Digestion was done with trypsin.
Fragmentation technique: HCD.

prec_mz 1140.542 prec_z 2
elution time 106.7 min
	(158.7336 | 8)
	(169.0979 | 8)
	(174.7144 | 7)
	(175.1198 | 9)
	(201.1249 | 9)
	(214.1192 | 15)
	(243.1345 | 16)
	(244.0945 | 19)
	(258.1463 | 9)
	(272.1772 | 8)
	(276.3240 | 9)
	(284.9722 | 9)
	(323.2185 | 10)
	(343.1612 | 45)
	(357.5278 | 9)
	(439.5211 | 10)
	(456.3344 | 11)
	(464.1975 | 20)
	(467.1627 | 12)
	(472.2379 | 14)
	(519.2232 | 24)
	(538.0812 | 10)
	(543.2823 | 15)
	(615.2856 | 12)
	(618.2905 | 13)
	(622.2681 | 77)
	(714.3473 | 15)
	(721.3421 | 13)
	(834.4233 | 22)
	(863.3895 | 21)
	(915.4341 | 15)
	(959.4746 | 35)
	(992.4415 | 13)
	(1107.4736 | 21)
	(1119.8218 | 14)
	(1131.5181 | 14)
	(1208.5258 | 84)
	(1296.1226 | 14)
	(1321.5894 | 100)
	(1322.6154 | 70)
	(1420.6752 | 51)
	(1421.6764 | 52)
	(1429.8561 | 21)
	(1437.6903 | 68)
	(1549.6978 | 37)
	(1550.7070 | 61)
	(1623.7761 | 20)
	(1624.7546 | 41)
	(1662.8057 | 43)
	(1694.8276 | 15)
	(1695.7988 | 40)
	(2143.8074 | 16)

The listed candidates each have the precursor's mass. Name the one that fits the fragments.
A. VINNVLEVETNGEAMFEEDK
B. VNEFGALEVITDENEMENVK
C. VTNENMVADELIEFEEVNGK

Answer: B
Count the b and y ions that match: 0 for A, 12 for B and 2 for C.

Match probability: 0.99
Fragment ions: 214.1192 is b2, 343.1612 is b3, 472.2379 is y4-17, 618.2905 is b6, 714.3473 is b7-17, 863.3895 is y7, 959.4746 is b9, 992.4415 is y8, 1107.4736 is y9, 1131.5181 is parent-18(2+), 1208.5258 is y10, 1321.5894 is y11, 1420.6752 is y12, 1421.6764 is y12+i, 1549.6978 is y13, 1550.7070 is y13+i, 1662.8057 is y14
Likely co-fragmented peptide: LGISDVAWSSDSNLLVSASDDK [z=2] - 464.1975 is y4, 622.2681 is y6, 721.3421 is y7, 834.4233 is y8